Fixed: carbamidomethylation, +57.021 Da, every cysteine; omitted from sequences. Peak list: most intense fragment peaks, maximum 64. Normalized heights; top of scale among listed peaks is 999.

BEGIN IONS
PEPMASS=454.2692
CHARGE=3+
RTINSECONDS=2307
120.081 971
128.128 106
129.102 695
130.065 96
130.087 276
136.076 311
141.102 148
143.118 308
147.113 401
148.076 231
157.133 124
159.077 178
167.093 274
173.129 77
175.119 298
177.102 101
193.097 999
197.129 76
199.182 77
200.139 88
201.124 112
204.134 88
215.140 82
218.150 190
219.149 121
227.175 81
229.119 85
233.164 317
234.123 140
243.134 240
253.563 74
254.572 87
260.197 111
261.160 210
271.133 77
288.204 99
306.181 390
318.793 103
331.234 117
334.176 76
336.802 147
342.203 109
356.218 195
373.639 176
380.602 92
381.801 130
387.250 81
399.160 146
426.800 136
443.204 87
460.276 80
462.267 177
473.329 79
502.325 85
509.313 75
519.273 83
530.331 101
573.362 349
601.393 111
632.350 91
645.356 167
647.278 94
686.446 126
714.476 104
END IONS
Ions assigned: 147.11 -> y1 +K | 260.20 -> y2 +L | 331.23 -> y3 +A | 530.33 -> y6 +AGA | 342.20 -> b5++ | 129.10 -> y1-H2O | 130.09 -> y1-NH3 | 120.08 -> imm F
Peptide call: EQRLRFAGAALK picked at isotope +1
P(correct): 85%
Other contenders: nothing close
PTMs: none
Formula: C60H102N20O16
Calculated monoisotopic mass: 1358.7783 Da
Bonds covered: 5 of 11
Neutral mass: 1359.786 Da (M+1 peak)
Stretches of unproven order: E1-R5, A7-A9

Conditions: The sample derives from Megalocytivirus sp. Sample conditions: strain: FD201807; material: supernatant of virus-infected cells; genome: OQ475017. The protein sample was treated with trypsin for digestion. MS/MS on Q Exactive HF, fragmentation by HCD.